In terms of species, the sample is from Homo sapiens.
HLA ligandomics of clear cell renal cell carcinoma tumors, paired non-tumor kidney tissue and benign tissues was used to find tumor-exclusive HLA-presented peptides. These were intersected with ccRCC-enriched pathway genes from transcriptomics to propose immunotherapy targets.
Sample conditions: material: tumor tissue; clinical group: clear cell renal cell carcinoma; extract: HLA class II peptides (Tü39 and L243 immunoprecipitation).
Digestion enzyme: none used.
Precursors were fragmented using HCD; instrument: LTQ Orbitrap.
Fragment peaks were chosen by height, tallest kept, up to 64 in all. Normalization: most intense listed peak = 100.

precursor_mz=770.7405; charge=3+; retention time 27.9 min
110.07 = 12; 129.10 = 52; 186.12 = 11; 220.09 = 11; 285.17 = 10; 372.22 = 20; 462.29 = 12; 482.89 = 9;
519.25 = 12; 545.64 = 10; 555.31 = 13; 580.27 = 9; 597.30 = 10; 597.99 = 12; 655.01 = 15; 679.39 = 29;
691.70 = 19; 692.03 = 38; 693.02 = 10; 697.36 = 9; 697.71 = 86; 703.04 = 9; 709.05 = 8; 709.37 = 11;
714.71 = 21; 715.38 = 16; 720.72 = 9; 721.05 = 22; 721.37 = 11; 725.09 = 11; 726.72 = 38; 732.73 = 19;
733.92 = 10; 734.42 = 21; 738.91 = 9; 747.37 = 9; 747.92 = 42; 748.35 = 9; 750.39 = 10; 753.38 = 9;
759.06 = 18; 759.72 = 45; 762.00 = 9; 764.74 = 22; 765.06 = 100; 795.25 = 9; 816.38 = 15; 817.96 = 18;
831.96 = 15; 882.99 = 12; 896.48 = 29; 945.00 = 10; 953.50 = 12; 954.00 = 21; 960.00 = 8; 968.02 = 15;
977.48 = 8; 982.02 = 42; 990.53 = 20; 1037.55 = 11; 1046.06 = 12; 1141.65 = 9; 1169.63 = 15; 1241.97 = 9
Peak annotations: 220.09 is y2 +SN; 519.25 is y5 +NGK; 816.38 is y8 +PAE; 285.17 is b2 +QR; 679.39 is b11^2; 747.92 is b12^2 +H; 831.96 is b14^2 +PA; 896.48 is b15^2 +E; 953.50 is b16^2 +N; 982.02 is b17^2 +G; 1046.06 is b18^2 +K; 954.00 is y17-H2O^2; 738.91 is b12-H2O^2; 945.00 is b16-NH3^2; 1037.55 is b18-NH3^2; 764.74 is prec-H2O^3; 765.06 is prec-NH3^3; 597.30 is internal PAENGK; 110.07 is Imm-H
Candidate: QRTPKIQVYSRHPAENGKSN (confidence 90%)
PTMs: none
Theoretical neutral mass: 2309.1989 Da
Bonds covered: 8 of 19
Species: Homo sapiens
Residues the ladder does not order: Q1-R2, T3-R11, P13-A14, S19-N20